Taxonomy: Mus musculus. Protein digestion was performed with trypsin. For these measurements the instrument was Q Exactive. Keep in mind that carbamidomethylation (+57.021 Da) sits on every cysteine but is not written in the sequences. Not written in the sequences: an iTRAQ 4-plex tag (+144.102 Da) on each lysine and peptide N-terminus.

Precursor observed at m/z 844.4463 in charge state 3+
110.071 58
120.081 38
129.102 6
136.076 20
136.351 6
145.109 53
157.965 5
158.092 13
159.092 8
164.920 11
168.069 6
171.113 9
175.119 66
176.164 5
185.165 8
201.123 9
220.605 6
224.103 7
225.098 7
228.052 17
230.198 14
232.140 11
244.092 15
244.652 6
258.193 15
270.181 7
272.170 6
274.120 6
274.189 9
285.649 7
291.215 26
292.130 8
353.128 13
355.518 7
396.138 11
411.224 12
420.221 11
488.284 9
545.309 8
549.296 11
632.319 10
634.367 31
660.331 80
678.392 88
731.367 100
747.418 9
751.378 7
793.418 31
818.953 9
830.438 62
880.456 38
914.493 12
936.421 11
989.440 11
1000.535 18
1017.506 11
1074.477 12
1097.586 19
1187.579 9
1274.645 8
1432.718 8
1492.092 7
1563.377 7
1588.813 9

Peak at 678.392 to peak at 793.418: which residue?
Spacing 115.026 -> asparagine (N) with deamidation, residue mass 115.027.

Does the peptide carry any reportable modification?
Yes, it has deamidation on N18.

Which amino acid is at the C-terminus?
R (arginine).

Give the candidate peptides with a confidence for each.
1. ITEGDAVIGVASSGLHSN[+0.9840]GFSLVR, confident

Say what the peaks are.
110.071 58 H immonium
120.081 38 F immonium
129.102 6 unassigned
136.076 20 unassigned
136.351 6 unassigned
145.109 53 cleaved tag
157.965 5 unassigned
158.092 13 y1-NH3
159.092 8 unassigned
164.920 11 unassigned
168.069 6 unassigned
171.113 9 AV internal
175.119 66 y1
176.164 5 unassigned
185.165 8 unassigned
201.123 9 SL internal
220.605 6 unassigned
224.103 7 unassigned
225.098 7 HS internal
228.052 17 unassigned
230.198 14 a1
232.140 11 unassigned
244.092 15 GDA internal
244.652 6 unassigned
258.193 15 b1
270.181 7 VIG internal
272.170 6 unassigned
274.120 6 GFS-H2O internal
274.189 9 y2
285.649 7 unassigned
291.215 26 unassigned
292.130 8 GFS internal
353.128 13 unassigned
355.518 7 unassigned
396.138 11 unassigned
411.224 12 unassigned
420.221 11 unassigned
488.284 9 b3
545.309 8 b4
549.296 11 unassigned
632.319 10 unassigned
634.367 31 unassigned
660.331 80 b5
678.392 88 y6
731.367 100 b6
747.418 9 unassigned
751.378 7 unassigned
793.418 31 y7
818.953 9 unassigned
830.438 62 b7
880.456 38 y8
914.493 12 unassigned
936.421 11 unassigned
989.440 11 unassigned
1000.535 18 b9
1017.506 11 y9
1074.477 12 unassigned
1097.586 19 unassigned
1187.579 9 unassigned
1274.645 8 y12
1432.718 8 y14
1492.092 7 unassigned
1563.377 7 unassigned
1588.813 9 y16

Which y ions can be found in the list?
y1, y2, y6, y7, y8, y9, y12, y14 and y16.

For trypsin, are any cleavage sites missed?
None present.

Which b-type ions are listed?
b1, b3, b4, b5, b6, b7 and b9.